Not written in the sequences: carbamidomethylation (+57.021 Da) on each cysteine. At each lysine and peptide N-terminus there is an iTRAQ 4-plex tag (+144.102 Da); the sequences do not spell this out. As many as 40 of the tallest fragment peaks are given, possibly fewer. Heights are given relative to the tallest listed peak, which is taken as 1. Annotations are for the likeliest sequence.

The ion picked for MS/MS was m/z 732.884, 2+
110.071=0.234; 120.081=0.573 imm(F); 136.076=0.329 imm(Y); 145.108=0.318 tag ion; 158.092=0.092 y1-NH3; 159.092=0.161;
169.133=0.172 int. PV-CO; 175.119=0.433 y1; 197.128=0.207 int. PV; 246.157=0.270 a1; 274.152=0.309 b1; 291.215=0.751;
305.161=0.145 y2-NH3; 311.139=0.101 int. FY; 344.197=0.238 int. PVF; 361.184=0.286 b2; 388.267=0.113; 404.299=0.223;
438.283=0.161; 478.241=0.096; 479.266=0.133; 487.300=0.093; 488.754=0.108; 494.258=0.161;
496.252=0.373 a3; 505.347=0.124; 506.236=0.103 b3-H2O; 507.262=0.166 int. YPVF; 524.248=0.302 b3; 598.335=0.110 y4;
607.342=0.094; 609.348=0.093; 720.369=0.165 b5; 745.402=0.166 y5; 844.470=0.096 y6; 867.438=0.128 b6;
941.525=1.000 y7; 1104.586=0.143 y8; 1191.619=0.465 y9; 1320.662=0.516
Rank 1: ESYPVFYLFR
P(correct): 0.99
PTMs: only the fixed ones
Share of listed intensity explained: 69%
Bonds covered: 7 of 9
From protein: Endoplasmic reticulum resident protein 29 (Erp29, P57759)
Organism: Mus musculus
Measured neutral mass: 1463.753 Da

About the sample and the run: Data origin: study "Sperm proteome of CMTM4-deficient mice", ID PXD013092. This sample is of Mus musculus origin. Sample details: material: sperm; itraq mix: Cmtm4 knockout and wild type. Digested with trypsin. These spectra were measured on Q Exactive.